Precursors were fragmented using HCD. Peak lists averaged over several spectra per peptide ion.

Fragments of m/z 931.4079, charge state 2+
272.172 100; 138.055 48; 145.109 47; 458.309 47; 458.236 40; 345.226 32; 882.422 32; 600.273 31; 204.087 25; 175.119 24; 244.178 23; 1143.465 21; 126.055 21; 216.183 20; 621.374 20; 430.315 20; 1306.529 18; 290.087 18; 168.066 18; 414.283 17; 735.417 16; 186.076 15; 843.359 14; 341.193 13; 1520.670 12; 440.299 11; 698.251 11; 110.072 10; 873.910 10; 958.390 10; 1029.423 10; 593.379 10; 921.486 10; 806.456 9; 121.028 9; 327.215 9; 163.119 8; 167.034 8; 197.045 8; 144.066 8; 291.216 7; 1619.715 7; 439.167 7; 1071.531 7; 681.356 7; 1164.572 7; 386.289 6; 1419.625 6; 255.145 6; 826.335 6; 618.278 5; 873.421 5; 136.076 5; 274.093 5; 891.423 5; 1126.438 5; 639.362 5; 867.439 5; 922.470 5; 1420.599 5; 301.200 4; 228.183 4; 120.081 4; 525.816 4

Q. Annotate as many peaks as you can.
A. 175.119 [y1 +R] | 272.172 [y2 +P] | 439.167 [y3 +S(+79.97)] | 698.251 [y6 +GSD] | 244.178 [b1 +(+144.10)-V] | 345.226 [b2 +T] | 458.309 [b3 +L] | 621.374 [b4 +Y] | 735.417 [b5 +N] | 806.456 [b6 +A] | 921.486 [b7 +D] | 1164.572 [b9 +QD] | 255.145 [y2-17] | 341.193 [y3-98] | 600.273 [y6-98] | 843.359 [y8-98] | 958.390 [y9-98] | 1029.423 [y10-98] | 1143.465 [y11-98] | 1306.529 [y12-98] | 1419.625 [y13-98] | 1520.670 [y14-98] | 327.215 [b2-18] | 440.299 [b3-18] | 216.183 [a1] | 430.315 [a3] | 593.379 [a4] | 882.422 [prec-98^2] | 136.076 [Y immonium] | 145.109 [tag ion]

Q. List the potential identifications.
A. (+144.10)-VTLYNADQDGSDS(+79.97)PR
ID confidence: 99%

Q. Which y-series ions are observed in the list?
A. y1, y2, y3 and y6.